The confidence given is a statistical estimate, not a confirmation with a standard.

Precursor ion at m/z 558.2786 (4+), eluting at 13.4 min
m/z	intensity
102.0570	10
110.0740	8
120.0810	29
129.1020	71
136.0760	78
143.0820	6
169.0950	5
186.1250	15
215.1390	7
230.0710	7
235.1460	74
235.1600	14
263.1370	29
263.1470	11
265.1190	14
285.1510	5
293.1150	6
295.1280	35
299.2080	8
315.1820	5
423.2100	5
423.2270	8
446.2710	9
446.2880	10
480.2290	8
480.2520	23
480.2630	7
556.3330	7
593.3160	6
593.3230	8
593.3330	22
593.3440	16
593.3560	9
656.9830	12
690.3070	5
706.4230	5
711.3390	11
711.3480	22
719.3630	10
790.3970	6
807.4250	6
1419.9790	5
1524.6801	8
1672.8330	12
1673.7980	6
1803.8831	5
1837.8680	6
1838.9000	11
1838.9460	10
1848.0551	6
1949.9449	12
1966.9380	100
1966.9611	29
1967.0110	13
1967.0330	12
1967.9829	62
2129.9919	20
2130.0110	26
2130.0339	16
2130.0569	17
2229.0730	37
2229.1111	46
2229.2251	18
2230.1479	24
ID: VYEGERAM(+15.99)TKDNNLLGKFE - probable
Elemental formula: C96H152N26O33S; Calculated monoisotopic mass: 2229.0736 Da; Precursor error: +5.2 ppm; Explained intensity: 36%; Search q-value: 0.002; From protein: Heat shock cognate 71 kDa protein (HSPA8, P11142); Residues: 442-460; Organism: Homo sapiens; Observed mass: 2229.085 Da
Ion assignments:
mz,ion
136.0760,immonium Y
235.1460,a(2)
1967.9829,y(17)
295.1280,y(2)
120.0810,immonium F
263.1370,b(2)
480.2520,y(4)
593.3330,y(5)
1949.9449,y(17)-H2O
1838.9000,y(16)
102.0570,immonium E
1524.6801,b(13)
423.2270,y(3)
299.2080,int. LGK
706.4230,y(6)

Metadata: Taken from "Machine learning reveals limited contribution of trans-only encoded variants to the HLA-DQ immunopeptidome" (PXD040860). The sample was prepared from Homo sapiens. Note that the peptides were measured with no protease digestion. Tandem mass spectra were obtained on TripleTOF 5600.